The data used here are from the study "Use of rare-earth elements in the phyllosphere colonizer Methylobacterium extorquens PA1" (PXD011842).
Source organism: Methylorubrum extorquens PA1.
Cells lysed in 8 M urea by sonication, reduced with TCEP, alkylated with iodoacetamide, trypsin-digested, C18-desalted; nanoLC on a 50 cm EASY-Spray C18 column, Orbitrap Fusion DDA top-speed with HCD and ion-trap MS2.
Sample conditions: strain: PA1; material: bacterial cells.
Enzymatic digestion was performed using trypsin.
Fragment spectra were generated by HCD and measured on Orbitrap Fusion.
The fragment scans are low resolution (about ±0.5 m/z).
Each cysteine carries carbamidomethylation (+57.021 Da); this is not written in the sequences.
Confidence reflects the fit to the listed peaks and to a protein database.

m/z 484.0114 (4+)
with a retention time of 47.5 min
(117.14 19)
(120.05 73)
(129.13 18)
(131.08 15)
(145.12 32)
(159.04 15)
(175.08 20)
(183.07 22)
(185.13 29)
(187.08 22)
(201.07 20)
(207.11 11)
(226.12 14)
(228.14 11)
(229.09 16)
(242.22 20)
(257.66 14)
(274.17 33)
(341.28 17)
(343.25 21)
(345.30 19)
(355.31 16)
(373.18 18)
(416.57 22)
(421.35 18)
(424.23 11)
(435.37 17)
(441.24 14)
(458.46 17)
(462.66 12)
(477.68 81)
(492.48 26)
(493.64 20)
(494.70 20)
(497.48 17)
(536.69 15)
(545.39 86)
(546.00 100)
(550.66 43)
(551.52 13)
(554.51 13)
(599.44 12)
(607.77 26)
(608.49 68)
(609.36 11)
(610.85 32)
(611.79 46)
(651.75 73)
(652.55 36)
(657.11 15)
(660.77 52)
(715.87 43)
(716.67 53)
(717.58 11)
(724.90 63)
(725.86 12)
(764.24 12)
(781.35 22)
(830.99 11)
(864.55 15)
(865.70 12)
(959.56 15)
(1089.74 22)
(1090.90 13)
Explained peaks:
175.08	y(1)
421.35	y(3)
492.48	y(4)
864.55	y(7)
1089.74	y(9)
545.39	y(9)^2
610.85	y(10)^2
660.77	y(11)^2
781.35	y(13)^2
145.12	b(2)
373.18	b(4)
355.31	b(4)-H2O
117.14	a(2)
274.17	y(2) or b(3)
120.05	Imm-F
1090.90	y(9) 13C
Suggested sequence: SGEVIQVMPKEDKAFVR
Match confidence: near certain
Chemical formula: C85H141N23O26S | Theoretical neutral mass: 1932.0139 Da | Protein: Large ribosomal subunit protein uL24 (rplX, A9W4S9) | Observed mass: 1932.016 Da